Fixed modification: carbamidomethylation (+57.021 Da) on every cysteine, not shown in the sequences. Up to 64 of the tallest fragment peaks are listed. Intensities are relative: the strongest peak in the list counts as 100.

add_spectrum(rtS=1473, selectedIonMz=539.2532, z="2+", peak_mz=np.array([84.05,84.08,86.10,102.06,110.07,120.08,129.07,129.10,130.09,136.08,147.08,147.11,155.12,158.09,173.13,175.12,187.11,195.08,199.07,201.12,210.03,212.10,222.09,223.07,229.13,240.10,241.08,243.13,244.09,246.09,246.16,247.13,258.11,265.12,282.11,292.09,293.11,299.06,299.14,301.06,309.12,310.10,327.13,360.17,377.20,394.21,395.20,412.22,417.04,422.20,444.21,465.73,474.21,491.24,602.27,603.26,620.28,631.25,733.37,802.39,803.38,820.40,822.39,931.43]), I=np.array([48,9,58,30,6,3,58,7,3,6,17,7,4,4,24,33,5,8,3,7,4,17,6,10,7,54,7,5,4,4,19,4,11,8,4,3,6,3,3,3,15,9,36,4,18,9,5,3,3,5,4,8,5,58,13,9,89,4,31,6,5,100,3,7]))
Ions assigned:
175.12  y1
246.16  y2
377.20  y3
491.24  y4
620.28  y5
733.37  y6
820.40  y7
258.11  b2
158.09  y1-NH3
229.13  y2-NH3
360.17  y3-NH3
474.21  y4-NH3
602.27  y5-H2O
603.26  y5-NH3
802.39  y7-H2O
803.38  y7-NH3
931.43  y8-NH3
465.73  y8-H2O²⁺
240.10  b2-H2O
241.08  b2-NH3
327.13  b3-H2O
102.06  a1
173.13  int. SL-CO
201.12  int. SL
243.13  int. LE
244.09  int. EN
246.09  int. NM
444.21  int. SLEN
84.05  E-H2O immonium
86.10  L/I immonium
Putative IDs: {"EQSLENMAR": "99%"}
Modified residues: none
Formula: C42H72N14O17S
Calculated monoisotopic mass: 1076.4921 Da
Mass error: -0.2 ppm
Share of listed intensity explained: 73%
Bond coverage: 7 of 8
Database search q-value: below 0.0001
From protein: Diphthine methyl ester synthase (DPH5, Q4HZI0)
Residues: 169-177
Taxon: Gibberella zeae
Measured neutral mass: 1076.492 Da

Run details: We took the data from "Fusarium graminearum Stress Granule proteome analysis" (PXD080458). Origin (species): Fusarium graminearum. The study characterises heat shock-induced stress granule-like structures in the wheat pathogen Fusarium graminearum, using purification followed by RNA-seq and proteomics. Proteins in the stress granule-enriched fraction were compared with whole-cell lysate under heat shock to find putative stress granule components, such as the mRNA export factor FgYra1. The sample: extract: stress granule-enriched fraction. Enzyme used for proteolysis: trypsin. Acquisition was done on Q Exactive.